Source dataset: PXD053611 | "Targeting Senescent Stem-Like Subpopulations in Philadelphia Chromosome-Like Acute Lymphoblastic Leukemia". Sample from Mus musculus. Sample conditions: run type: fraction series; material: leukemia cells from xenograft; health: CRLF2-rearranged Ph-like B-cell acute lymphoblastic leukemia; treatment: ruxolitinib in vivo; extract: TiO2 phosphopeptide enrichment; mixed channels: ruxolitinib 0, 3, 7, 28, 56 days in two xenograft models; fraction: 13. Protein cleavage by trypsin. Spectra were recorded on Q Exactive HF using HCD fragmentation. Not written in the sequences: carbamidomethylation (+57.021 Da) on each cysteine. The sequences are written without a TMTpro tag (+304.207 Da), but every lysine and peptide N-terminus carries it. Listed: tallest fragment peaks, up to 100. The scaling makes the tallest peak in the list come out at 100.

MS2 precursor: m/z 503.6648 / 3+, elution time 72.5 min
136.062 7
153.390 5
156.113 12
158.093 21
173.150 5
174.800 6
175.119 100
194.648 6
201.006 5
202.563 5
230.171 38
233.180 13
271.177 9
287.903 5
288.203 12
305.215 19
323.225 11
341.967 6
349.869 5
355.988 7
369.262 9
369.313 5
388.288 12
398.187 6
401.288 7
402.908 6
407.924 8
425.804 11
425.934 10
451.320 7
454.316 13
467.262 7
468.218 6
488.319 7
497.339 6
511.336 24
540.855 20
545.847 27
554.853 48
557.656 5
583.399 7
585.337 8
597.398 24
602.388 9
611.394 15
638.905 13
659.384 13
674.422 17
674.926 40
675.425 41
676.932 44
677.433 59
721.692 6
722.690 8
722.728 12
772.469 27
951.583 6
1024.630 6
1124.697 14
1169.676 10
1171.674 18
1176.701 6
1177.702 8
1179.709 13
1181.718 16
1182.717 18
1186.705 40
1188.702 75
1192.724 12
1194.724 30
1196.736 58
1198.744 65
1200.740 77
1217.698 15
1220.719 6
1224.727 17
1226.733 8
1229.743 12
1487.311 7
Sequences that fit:
1) KLGNSLLR (very strong)
Mods: only the fixed ones | Bonds covered: 7 of 7 | Source protein: Nuclear mitotic apparatus protein 1 (Numa1, E9Q7G0) | Organism: Mus musculus | Precursor neutral mass: 1507.973 Da
Peak assignments: 175.12 is y1; 554.85 is b5^2; 772.47 is y7; 545.85 is b5-H2O^2; 511.34 is b4^2; 158.09 is y1-NH3; 305.22 is tag ion; 611.39 is b6^2; 454.32 is b3^2; 659.38 is y6; 288.20 is y2; 425.80 is b2^2; 602.39 is b6-H2O^2; 369.26 is b1^2; 271.18 is y2-NH3; 585.34 is y5-NH3; 401.29 is y3; 488.32 is y4